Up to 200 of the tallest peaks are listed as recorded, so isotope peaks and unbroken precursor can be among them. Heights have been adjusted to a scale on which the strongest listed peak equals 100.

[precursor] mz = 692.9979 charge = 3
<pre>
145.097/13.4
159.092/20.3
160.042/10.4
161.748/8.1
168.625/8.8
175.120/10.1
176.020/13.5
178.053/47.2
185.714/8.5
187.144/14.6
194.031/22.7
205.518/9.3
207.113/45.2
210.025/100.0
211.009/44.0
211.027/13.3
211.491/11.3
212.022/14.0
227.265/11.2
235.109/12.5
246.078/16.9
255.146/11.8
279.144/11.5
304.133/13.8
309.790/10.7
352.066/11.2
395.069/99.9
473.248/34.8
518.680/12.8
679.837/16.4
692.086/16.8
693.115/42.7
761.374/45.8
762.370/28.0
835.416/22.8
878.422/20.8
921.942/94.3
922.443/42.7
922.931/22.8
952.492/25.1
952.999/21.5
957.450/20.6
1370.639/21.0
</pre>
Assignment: YASSFYGPFREALDSNPR
Estimated probability: 90%
PTMs: none
Calculated mass: 2075.9701 Da
Mass error: +0.9 ppm
Explained intensity: 33%
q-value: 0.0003
Ions assigned:
175.120: y1+
207.113: a2+
235.109: b2+
255.146: y2-NH3+
304.133: b3-H2O+
473.248: y4+
679.837: y12++
761.374: y13++
878.422: y15++
921.942: y16++
922.443: y16++ isotope
957.450: y17++

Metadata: The analysed material came from Arabidopsis thaliana. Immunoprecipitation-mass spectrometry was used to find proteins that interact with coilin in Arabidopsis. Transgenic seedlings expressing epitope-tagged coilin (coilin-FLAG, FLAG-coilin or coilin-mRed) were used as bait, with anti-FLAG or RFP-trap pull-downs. Sample conditions: strain: Col-0; material: seedlings; time: 2 weeks old. The peptides result from digestion with trypsin. Peptides were fragmented with HCD and the spectra were recorded on Q Exactive.